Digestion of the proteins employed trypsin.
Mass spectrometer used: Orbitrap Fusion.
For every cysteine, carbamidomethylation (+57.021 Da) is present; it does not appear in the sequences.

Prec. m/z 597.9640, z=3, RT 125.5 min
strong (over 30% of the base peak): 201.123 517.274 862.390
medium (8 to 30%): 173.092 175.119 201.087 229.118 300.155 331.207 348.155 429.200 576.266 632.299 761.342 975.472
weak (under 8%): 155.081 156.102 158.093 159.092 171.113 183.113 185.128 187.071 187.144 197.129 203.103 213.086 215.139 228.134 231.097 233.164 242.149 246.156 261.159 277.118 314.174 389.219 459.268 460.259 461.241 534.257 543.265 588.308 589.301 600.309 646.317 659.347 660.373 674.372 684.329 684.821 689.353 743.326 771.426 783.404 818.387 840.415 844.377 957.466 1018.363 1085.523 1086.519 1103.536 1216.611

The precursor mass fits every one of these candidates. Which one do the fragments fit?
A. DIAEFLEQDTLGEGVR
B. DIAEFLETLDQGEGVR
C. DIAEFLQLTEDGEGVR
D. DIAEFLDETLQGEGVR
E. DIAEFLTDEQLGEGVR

It is C, DIAEFLQLTEDGEGVR.

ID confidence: high, 99%
Fragment ions: 175.12 -> y1 +R, 331.21 -> y3 +GV, 517.27 -> y5 +GE, 632.30 -> y6 +D, 761.34 -> y7 +E, 862.39 -> y8 +T, 975.47 -> y9 +L, 1103.54 -> y10 +Q, 1216.61 -> y11 +L, 229.12 -> b2 +DI, 300.16 -> b3 +A, 429.20 -> b4 +E, 576.27 -> b5 +F, 689.35 -> b6 +L, 158.09 -> y1-NH3, 743.33 -> y7-H2O, 844.38 -> y8-H2O, 957.47 -> y9-H2O, 1085.52 -> y10-H2O, 543.27 -> y10-H2O 2+, 201.12 -> a2, 173.09 -> internal AE-CO, 185.13 -> internal IA, 187.07 -> internal GE, 187.14 -> internal LT-CO, 197.13 -> internal LT-H2O, 201.09 -> internal AE, 203.10 -> internal TE-CO, 213.09 -> internal TE-H2O, 215.14 -> internal LT, 231.10 -> internal TE, 233.16 -> internal FL-CO, 242.15 -> internal LQ, 261.16 -> internal FL, 277.12 -> internal EF, 348.16 -> internal AEF, 389.22 -> internal FLQ, 461.24 -> internal IAEF, 1086.52 -> y10-H2O 13C